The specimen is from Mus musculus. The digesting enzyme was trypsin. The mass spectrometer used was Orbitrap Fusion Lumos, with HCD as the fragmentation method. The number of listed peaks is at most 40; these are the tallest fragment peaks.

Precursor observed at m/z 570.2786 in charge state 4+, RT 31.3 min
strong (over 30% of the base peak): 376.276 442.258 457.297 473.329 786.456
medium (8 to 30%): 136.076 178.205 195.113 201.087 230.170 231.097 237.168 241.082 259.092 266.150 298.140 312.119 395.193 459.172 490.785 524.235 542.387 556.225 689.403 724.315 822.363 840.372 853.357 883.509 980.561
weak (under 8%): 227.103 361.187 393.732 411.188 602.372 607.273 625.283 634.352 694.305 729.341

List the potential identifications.
EEAEPPAEETSQPPPSEPK[+229.1629]
Assignment confidence: 99%

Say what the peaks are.
195.113 -> internal PP | 201.087 -> internal EA | 227.103 -> internal EP | 230.170 -> intact tag | 231.097 -> a_2 | 237.168 -> y_2(2+) | 241.082 -> b_2-H2O | 259.092 -> b_2 | 266.150 -> internal PPA | 298.140 -> internal AEP | 312.119 -> b_3-H2O | 376.276 -> y_1 | 393.732 -> y_5(2+) | 395.193 -> internal AEPP | 411.188 -> internal PPSE | 442.258 -> y_6(2+) | 459.172 -> b_4 | 473.329 -> y_2 | 490.785 -> y_7(2+) | 524.235 -> internal PPAEE | 556.225 -> b_5 | 602.372 -> y_3 | 625.283 -> internal PPAEET | 689.403 -> y_4 | 724.315 -> b_7 | 786.456 -> y_5 | 853.357 -> b_8 | 883.509 -> y_6 | 980.561 -> y_7

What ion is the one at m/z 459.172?
Peak at m/z 459.172, assigned b_4: the first 4 residues (EEAE), charge 1+.

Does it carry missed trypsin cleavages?
No missed cleavages.

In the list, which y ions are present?
y1, y2, y3, y4, y5, y6 and y7.